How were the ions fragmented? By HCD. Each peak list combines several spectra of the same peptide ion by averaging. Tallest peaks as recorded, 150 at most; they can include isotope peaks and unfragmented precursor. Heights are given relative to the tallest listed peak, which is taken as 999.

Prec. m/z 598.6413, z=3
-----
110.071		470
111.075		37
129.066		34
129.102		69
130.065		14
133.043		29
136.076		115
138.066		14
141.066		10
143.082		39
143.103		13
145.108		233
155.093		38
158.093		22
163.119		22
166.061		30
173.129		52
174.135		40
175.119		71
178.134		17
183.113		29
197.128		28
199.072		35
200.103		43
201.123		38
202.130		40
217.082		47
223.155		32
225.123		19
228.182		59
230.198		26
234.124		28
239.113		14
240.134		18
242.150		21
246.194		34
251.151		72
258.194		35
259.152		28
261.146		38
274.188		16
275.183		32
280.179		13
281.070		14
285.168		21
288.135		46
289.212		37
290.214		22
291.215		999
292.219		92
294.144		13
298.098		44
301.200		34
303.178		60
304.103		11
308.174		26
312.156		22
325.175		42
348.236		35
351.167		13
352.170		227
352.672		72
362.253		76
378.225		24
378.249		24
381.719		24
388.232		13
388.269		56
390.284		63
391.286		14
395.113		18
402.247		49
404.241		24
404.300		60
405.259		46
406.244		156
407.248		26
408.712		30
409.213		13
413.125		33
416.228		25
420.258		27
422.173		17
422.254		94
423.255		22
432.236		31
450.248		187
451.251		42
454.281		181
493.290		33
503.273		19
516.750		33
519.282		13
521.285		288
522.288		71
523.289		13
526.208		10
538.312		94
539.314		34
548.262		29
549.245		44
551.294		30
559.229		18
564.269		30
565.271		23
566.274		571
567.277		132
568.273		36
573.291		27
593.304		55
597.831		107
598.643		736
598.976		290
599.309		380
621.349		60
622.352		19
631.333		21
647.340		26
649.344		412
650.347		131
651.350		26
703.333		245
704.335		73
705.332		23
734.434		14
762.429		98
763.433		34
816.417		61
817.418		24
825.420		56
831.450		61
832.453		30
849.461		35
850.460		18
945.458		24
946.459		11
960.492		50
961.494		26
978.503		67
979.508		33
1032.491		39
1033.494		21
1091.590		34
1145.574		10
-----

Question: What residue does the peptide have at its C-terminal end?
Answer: Residue: lysine (K).

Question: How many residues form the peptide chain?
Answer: 13 amino acid residues.

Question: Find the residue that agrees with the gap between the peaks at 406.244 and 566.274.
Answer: They sit 160.030 apart, and that matches cysteine (C) with carbamidomethylation (residue mass 160.031).

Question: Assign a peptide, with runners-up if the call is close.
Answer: {"(itraq4)-GTFAQLSELHC(cam)DK(itraq4)": "very high, 99%"}

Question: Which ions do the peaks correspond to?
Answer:
  110.071 H immonium
  111.075 H immonium 13C
  133.043 C(cam) immonium
  145.108 cleaved tag
  173.129 internal-LS-CO
  174.135 a1
  183.113 internal-LS-H2O
  199.072 internal-SE-H2O
  200.103 internal-AQ
  201.123 internal-LS
  202.130 b1
  217.082 internal-SE
  223.155 internal-LH-CO
  242.150 internal-QL
  251.151 internal-LH
  274.188 y1-NH3
  275.183 a2
  285.168 b2-H2O
  291.215 y1
  292.219 y1 13C
  298.098 internal-HC(cam)
  303.178 b2
  352.170 y4++
  352.672 y4++ 13C
  388.232 y2-H2O
  406.244 y2
  407.248 y2 13C
  408.712 y5++
  409.213 y5++ 13C
  413.125 internal-HC(cam)D
  422.254 a3
  423.255 a3 13C
  432.236 b3-H2O
  450.248 b3
  451.251 b3 13C
  493.290 a4
  503.273 b4-H2O
  516.750 y7++
  521.285 b4
  522.288 b4 13C
  523.289 b4 13C2
  526.208 internal-LHC(cam)D
  548.262 y3-H2O
  549.245 y3-NH3
  566.274 y3
  567.277 y3 13C
  568.273 y3 13C2
  573.291 y8++
  598.643 prec+++
  598.976 prec+++ 13C
  599.309 prec+++ 13C2
  621.349 a5
  622.352 a5 13C
  631.333 b5-H2O
  649.344 b5
  650.347 b5 13C
  651.350 b5 13C2
  703.333 y4
  704.335 y4 13C
  705.332 y4 13C2
  734.434 a6
  762.429 b6
  763.433 b6 13C
  816.417 y5
  817.418 y5 13C
  831.450 b7-H2O
  832.453 b7-H2O 13C
  849.461 b7
  850.460 b7 13C
  945.458 y6
  946.459 y6 13C
  960.492 b8-H2O
  961.494 b8-H2O 13C
  978.503 b8
  979.508 b8 13C
  1032.491 y7
  1033.494 y7 13C
  1091.590 b9
  1145.574 y8

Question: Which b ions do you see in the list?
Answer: b1, b2, b3, b4, b5, b6, b7, b8 and b9.

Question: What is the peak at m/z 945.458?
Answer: m/z 945.458, ion y6, the last 6 residues (ELHCDK), charge 1+.

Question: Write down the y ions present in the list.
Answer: y1, y2, y3, y4, y5, y6, y7 and y8.